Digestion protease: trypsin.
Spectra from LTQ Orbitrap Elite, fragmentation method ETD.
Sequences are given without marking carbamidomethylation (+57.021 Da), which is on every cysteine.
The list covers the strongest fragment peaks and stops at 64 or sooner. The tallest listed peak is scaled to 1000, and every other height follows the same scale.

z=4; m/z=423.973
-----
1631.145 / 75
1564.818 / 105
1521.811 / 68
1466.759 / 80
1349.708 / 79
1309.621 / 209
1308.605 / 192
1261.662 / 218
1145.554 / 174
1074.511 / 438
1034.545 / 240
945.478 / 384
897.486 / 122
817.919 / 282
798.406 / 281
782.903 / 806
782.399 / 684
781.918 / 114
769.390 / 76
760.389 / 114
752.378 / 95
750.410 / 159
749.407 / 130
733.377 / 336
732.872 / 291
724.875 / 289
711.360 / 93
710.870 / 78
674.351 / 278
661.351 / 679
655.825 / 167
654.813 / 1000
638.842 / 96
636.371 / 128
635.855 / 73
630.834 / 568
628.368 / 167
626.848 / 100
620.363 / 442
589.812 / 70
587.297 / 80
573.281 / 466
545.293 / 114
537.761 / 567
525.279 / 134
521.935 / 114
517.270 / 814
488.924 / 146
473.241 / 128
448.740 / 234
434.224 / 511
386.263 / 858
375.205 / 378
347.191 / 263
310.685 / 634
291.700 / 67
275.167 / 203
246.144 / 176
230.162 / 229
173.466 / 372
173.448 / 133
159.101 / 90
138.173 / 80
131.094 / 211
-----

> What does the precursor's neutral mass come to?
1691.863 Da = 4 × (m/z − 1.00728).

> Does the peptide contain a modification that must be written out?
No modification to report.

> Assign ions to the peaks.
ion	m/z
z1 +K	131.094
z2 +V	230.162
z3 +R	386.263
z4++ +Y	275.167
z5 +A	620.363
z5++	310.685
z6 +E	749.407
z6++	375.205
z7++ +F	448.740
z8++ +H	517.270
z10++ +NI	630.834
z11++ +S	674.351
z12++ +T	724.875
c2 +DI	246.144
c3 +T	347.191
c4 +S	434.224
c6 +NI	661.351
c7 +H	798.406
c8 +F	945.478
c8++	473.241
c9 +E	1074.511
c9++	537.761
c10 +A	1145.554
c10++	573.281
c11 +Y	1308.605
c11++	654.813
c12++ +R	732.872
c13++ +V	782.399
c13+++	521.935
z6+H	750.410
z7+H	897.486
z8+H	1034.545
z10+H	1261.662
c12++ iso1	733.377
c13++ iso1	782.903

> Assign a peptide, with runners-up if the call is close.
DITSNIHFEAYRVK
Reliability: confident

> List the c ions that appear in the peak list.
c2, c3, c4, c6, c7, c8, c9, c10, c11, c12 and c13.